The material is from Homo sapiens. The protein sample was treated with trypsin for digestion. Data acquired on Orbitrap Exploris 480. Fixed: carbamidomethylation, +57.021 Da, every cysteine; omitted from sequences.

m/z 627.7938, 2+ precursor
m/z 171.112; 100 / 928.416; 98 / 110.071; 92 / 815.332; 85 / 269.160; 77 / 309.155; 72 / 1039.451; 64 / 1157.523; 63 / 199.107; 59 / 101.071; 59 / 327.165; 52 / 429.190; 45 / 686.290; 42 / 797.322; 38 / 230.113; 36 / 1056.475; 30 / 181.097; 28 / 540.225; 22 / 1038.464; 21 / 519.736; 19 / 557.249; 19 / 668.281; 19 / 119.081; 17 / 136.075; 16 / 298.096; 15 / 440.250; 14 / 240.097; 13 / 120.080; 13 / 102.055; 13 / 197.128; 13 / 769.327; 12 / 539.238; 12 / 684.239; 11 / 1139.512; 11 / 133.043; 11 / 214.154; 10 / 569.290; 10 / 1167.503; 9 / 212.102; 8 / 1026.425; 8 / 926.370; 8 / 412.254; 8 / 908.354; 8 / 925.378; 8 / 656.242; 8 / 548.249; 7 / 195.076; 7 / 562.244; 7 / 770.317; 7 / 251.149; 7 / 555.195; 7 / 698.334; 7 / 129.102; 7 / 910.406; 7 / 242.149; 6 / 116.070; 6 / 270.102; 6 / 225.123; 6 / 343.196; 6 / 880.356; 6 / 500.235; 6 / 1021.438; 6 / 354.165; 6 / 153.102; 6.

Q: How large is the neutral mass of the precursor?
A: 1253.573 Da, where the mass equals 2 times (m/z − 1.00728).

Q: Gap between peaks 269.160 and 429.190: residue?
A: It works out to 160.030, which fits cysteine (C) with carbamidomethylation (residue mass 160.031).

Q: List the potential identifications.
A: PTQLEEQCHI
How sure: 99%

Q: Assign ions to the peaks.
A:
imm Q 101.071
imm E 102.055
imm H 110.071
imm C(cam) 133.043
a2+ 171.112
b2-H2O+ 181.097
b2+ 199.107
int. TQ-H2O 212.102
int. QL-CO 214.154
int. TQ 230.113
int. QL 242.149
y2-H2O+ 251.149
y2+ 269.160
int. CH-CO 270.102
int. CH 298.096
b3-H2O+ 309.155
b3+ 327.165
int. TQL 343.196
a4+ 412.254
y3+ 429.190
b4+ 440.250
int. QLEE 500.235
y8-H2O++ 519.736
y4-H2O+ 539.238
y4-NH3+ 540.225
int. EQCH 555.195
y4+ 557.249
b9++ 562.244
b5+ 569.290
y5-H2O+ 668.281
y5+ 686.290
b6+ 698.334
y6-H2O+ 797.322
y6+ 815.332
y7-H2O+ 910.406
y7+ 928.416
y8-H2O+ 1038.464
y8-NH3+ 1039.451
y8+ 1056.475
y9-H2O+ 1139.512
y9+ 1157.523

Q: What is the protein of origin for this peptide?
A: Beta-lactoglobulin (LGB, P02754, Bos taurus), residues 169 to 178.